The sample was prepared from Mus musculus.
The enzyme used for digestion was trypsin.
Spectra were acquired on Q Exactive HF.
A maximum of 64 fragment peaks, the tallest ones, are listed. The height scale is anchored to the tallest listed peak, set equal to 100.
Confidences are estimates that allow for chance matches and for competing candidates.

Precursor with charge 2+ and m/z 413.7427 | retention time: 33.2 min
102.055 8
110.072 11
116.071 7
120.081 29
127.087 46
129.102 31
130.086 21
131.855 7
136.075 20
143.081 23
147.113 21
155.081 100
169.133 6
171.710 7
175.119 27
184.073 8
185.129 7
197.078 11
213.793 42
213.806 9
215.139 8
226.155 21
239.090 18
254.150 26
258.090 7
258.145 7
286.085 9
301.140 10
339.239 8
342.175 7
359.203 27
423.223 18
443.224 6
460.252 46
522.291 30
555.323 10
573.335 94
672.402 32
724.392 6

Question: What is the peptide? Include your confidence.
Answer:
1. GPVLTPSR, probability 99%

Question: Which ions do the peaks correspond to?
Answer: 155.081 b2+, 573.335 y5+, 460.252 y4+, 127.087 a2+, 672.402 y6+, 175.119 y1+, 359.203 y3+, 254.150 b3+, 226.155 a3+, 555.323 y5-H2O+, 215.139 internal LT, 342.175 y3-NH3+, 443.224 y4-NH3+